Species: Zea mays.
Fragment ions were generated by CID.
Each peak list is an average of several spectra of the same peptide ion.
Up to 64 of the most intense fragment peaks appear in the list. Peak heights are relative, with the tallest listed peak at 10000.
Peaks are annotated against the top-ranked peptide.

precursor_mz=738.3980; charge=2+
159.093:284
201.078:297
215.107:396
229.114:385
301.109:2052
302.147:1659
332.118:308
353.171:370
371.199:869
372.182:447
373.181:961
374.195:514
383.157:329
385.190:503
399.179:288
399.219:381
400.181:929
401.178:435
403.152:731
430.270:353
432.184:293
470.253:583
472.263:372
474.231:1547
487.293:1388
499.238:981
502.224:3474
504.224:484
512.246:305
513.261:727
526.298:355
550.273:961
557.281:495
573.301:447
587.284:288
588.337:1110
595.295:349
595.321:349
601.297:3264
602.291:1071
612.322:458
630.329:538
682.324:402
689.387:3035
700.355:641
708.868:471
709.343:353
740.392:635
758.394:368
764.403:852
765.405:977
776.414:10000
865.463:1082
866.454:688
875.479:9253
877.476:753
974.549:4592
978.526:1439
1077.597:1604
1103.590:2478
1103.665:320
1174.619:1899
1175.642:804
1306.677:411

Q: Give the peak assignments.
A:
m/z 430.270: y4
m/z 487.293: y5
m/z 588.337: y6
m/z 689.387: y7
m/z 776.414: y8
m/z 875.479: y9
m/z 974.549: y10
m/z 1103.590: y11
m/z 1174.619: y12
m/z 302.147: b3
m/z 373.181: b4
m/z 502.224: b5
m/z 601.297: b6
m/z 700.355: b7
m/z 758.394: y8-H2O
m/z 474.231: a5
m/z 573.301: a6
m/z 229.114: internal EV
m/z 332.118: internal MAE
m/z 399.219: internal AEVV
m/z 602.291: b6 M+1

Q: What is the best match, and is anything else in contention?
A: AVMAEVVSTTGAALR
Assignment confidence: 99%
Other possibilities: none found

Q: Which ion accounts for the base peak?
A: The signal at m/z 776.414 corresponds to y8, namely the last 8 residues (STTGAALR), charge 1+.

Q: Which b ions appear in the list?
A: b3, b4, b5, b6 and b7.

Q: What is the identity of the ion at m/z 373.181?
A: The annotation at m/z 373.181 is b4, which stands for the first 4 residues (AVMA), charge 1+.

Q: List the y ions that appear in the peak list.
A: y4, y5, y6, y7, y8, y9, y10, y11 and y12.